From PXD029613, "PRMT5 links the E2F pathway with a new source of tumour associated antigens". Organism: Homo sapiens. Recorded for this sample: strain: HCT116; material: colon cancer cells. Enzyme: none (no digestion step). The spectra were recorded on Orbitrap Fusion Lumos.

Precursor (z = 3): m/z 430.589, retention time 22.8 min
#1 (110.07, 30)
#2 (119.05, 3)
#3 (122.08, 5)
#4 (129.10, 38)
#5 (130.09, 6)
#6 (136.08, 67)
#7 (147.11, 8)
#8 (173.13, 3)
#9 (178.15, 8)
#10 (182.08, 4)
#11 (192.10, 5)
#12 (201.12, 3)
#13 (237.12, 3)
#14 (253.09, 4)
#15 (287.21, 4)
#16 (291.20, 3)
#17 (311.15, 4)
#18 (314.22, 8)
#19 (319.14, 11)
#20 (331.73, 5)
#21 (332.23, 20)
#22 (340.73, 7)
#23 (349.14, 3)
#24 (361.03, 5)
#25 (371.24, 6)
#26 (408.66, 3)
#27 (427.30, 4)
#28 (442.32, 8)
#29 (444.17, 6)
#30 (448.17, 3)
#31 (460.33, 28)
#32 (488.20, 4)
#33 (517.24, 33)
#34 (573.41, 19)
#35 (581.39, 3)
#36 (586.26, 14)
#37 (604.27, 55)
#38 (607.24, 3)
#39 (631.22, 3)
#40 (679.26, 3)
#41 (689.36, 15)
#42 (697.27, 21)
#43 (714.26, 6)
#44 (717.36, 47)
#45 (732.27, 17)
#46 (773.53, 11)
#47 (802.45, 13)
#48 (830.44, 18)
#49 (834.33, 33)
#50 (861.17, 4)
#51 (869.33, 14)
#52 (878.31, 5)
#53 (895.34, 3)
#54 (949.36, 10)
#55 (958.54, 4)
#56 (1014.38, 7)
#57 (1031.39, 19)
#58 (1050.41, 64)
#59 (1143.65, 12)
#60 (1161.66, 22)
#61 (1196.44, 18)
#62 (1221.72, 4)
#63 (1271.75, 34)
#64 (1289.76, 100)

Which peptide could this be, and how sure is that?
TRGSDSLIKGKK
Probability correct: 0.99

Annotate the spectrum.
129.10: y1-H2O, 130.09: y1-NH3, 147.11: y1, 287.21: y5++, 314.22: y3-H2O, 332.23: y3, 427.30: internal IKGK, 442.32: y4-H2O, 460.33: y4, 517.24: b5, 573.41: y5, 586.26: b6-H2O, 604.27: b6, 689.36: a7, 717.36: b7, 773.53: y7, 802.45: a8, 830.44: b8, 958.54: b9, 1143.65: b11, 1289.76: precursor

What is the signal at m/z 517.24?
m/z 517.24 = b5; the first 5 residues (TRGSD), charge 1+.

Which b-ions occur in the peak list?
b5, b6, b7, b8, b9 and b11.

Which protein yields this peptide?
Prohibitin-2 (PHB2, Q99623), residues 288 to 299.